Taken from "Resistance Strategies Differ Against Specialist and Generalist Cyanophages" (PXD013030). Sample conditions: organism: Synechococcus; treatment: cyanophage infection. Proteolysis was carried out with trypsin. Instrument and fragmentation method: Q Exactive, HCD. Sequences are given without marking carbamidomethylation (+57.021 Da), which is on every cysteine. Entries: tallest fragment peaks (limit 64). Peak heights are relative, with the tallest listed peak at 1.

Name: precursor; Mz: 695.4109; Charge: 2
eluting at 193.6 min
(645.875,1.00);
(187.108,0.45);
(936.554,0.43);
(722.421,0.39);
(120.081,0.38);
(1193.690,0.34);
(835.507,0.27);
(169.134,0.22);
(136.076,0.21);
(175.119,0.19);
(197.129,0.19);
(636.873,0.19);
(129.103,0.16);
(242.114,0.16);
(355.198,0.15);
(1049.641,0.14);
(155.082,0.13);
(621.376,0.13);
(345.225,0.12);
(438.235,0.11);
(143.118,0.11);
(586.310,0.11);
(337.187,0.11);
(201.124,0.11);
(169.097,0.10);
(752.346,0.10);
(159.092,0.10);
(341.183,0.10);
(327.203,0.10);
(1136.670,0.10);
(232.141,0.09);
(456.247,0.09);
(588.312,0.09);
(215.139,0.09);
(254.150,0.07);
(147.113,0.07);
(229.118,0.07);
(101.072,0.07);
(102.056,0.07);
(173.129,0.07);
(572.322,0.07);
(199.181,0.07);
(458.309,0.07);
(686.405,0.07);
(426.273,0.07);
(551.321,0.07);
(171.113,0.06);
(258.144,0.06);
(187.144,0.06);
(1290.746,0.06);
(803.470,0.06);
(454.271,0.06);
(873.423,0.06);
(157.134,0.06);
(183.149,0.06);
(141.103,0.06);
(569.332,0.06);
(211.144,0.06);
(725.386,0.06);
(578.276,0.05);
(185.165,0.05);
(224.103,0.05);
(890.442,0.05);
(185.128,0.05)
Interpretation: VPGSLTITYILGR (high, 99%)
Mods: none
Molecular formula: C64H108N16O18
Calculated monoisotopic mass: 1388.8028 Da
Mass error: +3.2 ppm
Share of listed intensity explained: 66%
Bond coverage: 12 of 12
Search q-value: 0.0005
Observed mass: 1388.807 Da
Cleavage: one end was not made by the enzyme
Order taken from the database: none
Fragment matches:
(645.875,1.00) "y12(2+)";
(187.108,0.45) "none";
(936.554,0.43) "y8";
(722.421,0.39) "y6";
(120.081,0.38) "none";
(1193.690,0.34) "y11";
(835.507,0.27) "y7";
(169.134,0.22) "a2";
(136.076,0.21) "Imm-Y";
(175.119,0.19) "y1";
(197.129,0.19) "b2";
(636.873,0.19) "y12-18(2+)";
(129.103,0.16) "none";
(242.114,0.16) "PGS internal";
(355.198,0.15) "PGSL internal";
(1049.641,0.14) "y9";
(155.082,0.13) "PG internal";
(621.376,0.13) "y5";
(345.225,0.12) "y3";
(438.235,0.11) "none";
(143.118,0.11) "LG-28 internal";
(586.310,0.11) "none";
(337.187,0.11) "none";
(201.124,0.11) "SL internal";
(169.097,0.10) "none";
(752.346,0.10) "none";
(159.092,0.10) "none";
(341.183,0.10) "b4";
(327.203,0.10) "none";
(1136.670,0.10) "y10";
(232.141,0.09) "y2";
(456.247,0.09) "PGSLT internal";
(588.312,0.09) "none";
(215.139,0.09) "LT internal";
(254.150,0.07) "b3";
(147.113,0.07) "none";
(229.118,0.07) "none";
(101.072,0.07) "none";
(102.056,0.07) "none";
(173.129,0.07) "SL-28 internal";
(572.322,0.07) "none";
(199.181,0.07) "none";
(458.309,0.07) "y4";
(686.405,0.07) "precursor-18(2+)";
(426.273,0.07) "a5";
(551.321,0.07) "none";
(171.113,0.06) "LG internal";
(258.144,0.06) "GSL internal";
(187.144,0.06) "LT-28 internal";
(1290.746,0.06) "y12";
(803.470,0.06) "none";
(454.271,0.06) "b5";
(873.423,0.06) "none";
(157.134,0.06) "none";
(183.149,0.06) "none";
(141.103,0.06) "none";
(569.332,0.06) "PGSLTI internal";
(211.144,0.06) "none";
(725.386,0.06) "none";
(578.276,0.05) "none";
(185.165,0.05) "none";
(224.103,0.05) "PGS-18 internal";
(890.442,0.05) "none";
(185.128,0.05) "none"